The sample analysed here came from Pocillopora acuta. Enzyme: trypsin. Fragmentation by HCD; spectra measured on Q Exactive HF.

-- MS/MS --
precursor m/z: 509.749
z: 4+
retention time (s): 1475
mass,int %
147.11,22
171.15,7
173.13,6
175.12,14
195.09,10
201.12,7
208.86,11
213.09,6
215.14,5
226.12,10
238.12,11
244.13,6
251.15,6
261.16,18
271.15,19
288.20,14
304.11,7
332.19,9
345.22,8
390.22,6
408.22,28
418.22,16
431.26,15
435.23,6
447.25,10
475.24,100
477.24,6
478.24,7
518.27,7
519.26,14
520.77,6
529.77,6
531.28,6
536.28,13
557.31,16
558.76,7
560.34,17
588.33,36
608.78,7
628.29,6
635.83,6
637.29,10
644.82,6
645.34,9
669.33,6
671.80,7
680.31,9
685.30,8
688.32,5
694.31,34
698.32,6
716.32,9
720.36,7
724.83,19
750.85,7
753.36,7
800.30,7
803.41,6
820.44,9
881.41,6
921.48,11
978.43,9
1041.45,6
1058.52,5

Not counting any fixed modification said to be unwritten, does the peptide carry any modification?
Yes: carbamidomethylation on C6.

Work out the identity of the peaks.
ion	m/z
y1 +K	147.11
y2 +N	261.16
y3 +F	408.22
y4 +Q	536.28
y7 +GNL	820.44
y8 +T	921.48
y9 +H	1058.52
y9(2+)	529.77
y11(2+) +TE	644.82
y12(2+) +C(cam)	724.83
b2 +RN	271.15
b3 +F	418.22
b4 +G	475.24
b4(2+)	238.12
b5 +L	588.33
b8 +C(cam)TE	978.43
b10(2+) +HT	608.78
b11(2+) +G	637.29
b12(2+) +N	694.31
b13(2+) +L	750.85
y2-NH3	244.13
y4-H2O	518.27
y4-NH3	519.26
y7-NH3	803.41
y9-H2O(2+)	520.77
y12-NH3(2+)	716.32
b11-H2O(2+)	628.29
b12-H2O(2+)	685.30
a3	390.22

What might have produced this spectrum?
RNFGLC(cam)TEHTGNLQFNK
Certainty: firm
Alternative assignments: n/a